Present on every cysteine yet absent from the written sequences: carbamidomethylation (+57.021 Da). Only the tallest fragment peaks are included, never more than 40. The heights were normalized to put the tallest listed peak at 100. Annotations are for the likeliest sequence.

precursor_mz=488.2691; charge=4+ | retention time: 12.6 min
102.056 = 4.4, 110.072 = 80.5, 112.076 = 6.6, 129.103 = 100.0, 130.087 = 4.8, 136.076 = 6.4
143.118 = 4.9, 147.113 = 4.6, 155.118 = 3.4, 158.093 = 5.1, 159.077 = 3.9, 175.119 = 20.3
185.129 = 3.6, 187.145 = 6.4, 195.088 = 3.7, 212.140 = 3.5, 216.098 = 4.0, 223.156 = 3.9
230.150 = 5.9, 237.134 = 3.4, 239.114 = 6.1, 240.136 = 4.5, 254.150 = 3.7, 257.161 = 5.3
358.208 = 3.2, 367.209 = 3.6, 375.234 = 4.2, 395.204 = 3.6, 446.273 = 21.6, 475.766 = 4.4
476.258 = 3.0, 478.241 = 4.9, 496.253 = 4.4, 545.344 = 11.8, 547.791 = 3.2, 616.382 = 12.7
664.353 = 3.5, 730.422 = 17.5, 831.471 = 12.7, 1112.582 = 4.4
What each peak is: 175.119 y1 +R, 375.234 y3 +TV, 446.273 y4 +A, 545.344 y5 +V, 616.382 y6 +A, 730.422 y7 +N, 831.471 y8 +T, 1112.582 y11 +SGH, 230.150 b2 +TK, 158.093 y1-NH3, 257.161 y2-NH3, 358.208 y3-NH3, 475.766 y9-H2O++, 476.258 y9-NH3++, 547.791 y11-H2O++, 212.140 b2-H2O, 159.077 AS internal, 195.088 GH internal, 216.098 TN internal, 237.134 VH internal, 239.114 HT internal, 395.204 ASVH internal, 110.072 imm. H
Plausible peptides:
1) TKASVHTLSGHTNAVATVR (98%)
Mods: none | Precursor error: +1.5 ppm | Explained intensity: 58% | Bond coverage: 9 of 18 | Protein's organism: Homo sapiens | Precursor neutral mass: 1949.047 Da | Stretches of unproven order: T1-K2, A3-L8, S9-H11, T17-V18

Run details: The sample was prepared from Homo sapiens. Recorded for this sample: material: peripheral blood mononuclear cells; treatment: inflammatory stimulation; extract: nuclear proteins; method: Q Exactive LC-MS/MS. Proteins were digested with trypsin. Peptide fragmentation: HCD.